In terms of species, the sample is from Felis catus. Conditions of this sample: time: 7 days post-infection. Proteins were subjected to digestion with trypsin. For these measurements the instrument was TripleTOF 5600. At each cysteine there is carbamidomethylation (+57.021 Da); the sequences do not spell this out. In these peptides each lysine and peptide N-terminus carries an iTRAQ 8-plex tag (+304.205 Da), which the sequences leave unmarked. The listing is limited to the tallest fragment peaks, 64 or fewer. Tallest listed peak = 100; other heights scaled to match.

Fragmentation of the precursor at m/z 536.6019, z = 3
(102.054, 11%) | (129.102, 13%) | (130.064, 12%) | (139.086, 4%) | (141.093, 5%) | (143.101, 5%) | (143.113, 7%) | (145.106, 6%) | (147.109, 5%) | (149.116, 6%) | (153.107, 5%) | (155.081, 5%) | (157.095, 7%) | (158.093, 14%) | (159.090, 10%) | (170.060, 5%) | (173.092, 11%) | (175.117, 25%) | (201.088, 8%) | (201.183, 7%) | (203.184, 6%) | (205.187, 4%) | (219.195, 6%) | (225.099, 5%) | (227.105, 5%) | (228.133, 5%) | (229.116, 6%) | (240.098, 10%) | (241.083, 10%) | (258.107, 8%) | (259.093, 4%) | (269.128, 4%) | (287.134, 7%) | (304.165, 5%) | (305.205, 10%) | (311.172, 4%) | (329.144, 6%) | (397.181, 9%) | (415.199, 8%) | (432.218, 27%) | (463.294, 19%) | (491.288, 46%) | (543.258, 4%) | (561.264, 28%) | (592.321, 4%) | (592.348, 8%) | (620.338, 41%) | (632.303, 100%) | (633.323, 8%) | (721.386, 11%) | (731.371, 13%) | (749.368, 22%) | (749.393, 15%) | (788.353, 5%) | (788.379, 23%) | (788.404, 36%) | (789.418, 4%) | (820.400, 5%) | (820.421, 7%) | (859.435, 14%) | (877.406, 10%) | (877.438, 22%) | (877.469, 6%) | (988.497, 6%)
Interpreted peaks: 632.303: y5, 491.288: b1, 620.338: b2, 561.264: y4, 432.218: y3, 175.117: y1, 788.379: y7, 749.368: b3, 877.438: b5, 463.294: a1, 158.093: y1-NH3, 859.435: y8, 731.371: y6, 721.386: a3, 102.054: E immonium, 173.092: int(EA-CO), 241.083: int(EE-H2O), 159.090: W immonium, 240.098: int(EQ-H2O), 201.088: int(EA), 258.107: int(EQ), 592.348: a2, 415.199: y3-NH3, 287.134: y2-NH3, 820.421: b4, 329.144: int(AEQ), 304.165: y2, 543.258: y4-H2O, 259.093: int(EE)
ID: WEEAGVAEQER
ID confidence: 0.99
Other candidates: none
Molecular formula: C62[13C]7H106N19[15N]O24; Monoisotopic mass: 1606.7894 Da; Error: -3.4 ppm; Intensity explained: 67%; Observed mass: 1606.784 Da; Residues the ladder does not order: none